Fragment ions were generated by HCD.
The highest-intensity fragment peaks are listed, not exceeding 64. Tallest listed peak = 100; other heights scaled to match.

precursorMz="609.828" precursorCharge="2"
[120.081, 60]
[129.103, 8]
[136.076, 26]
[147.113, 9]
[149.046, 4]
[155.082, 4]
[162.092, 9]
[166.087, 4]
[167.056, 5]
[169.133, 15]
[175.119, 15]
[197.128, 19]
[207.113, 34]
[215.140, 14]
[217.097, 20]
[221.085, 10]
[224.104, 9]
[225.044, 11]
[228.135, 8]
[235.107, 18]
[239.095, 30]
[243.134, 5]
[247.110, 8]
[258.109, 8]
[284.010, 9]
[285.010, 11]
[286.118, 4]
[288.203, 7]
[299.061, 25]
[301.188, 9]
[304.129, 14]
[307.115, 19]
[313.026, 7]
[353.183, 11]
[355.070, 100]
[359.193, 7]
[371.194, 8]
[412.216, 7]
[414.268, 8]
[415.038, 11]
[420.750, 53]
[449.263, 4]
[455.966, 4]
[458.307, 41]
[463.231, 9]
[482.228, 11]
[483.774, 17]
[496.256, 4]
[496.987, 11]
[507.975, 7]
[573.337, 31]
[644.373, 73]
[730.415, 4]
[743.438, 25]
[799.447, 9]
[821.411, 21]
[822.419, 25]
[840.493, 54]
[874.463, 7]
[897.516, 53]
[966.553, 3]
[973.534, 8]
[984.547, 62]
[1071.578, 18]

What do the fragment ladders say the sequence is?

The precursor is at m/z 609.828, its charge is 2+, and its neutral mass is 1217.641 Da.

With water plus a proton (19.018) as the starting point, the y ladder from the C-terminus reads:
y1 175.119: +156.101 = R
y2 288.203: +113.084 = L/I
y4 458.307: +170.104 = perhaps A + V, or G + L/I (order unknown)
y5 573.337: +115.030 = D
y6 644.373: +71.036 = A
y7 743.438: +99.065 = V
y8 840.493: +97.055 = P
y9 897.516: +57.023 = G
y10 984.547: +87.031 = S
y11 1071.578: +87.031 = S
The gap from the last y ion to the whole peptide (MH+) is 147.07, which corresponds to F

Result: FSSGPVAD<gap 170.104>LR, incomplete where a mass is shown. L stands for leucine or isoleucine, which have the same mass.

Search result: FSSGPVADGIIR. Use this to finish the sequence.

The gap of 170.104 is GI, calculated 170.106.
The whole peptide comes to 1217.640 Da, against 1217.641 measured.

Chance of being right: 99%
What each peak is: {"644.37": "y6", "984.55": "y10", "120.08": "F immonium", "840.49": "y8", "897.52": "y9", "420.75": "y8++", "458.31": "y4", "207.11": "a2", "573.34": "y5", "743.44": "y7", "217.10": "b2-H2O", "197.13": "int. PV", "235.11": "b2", "1071.58": "y11", "483.77": "y10-H2O++", "169.13": "int. PV-CO", "175.12": "y1", "304.13": "b3-H2O", "288.20": "y2", "449.26": "y9++", "155.08": "int. GP"}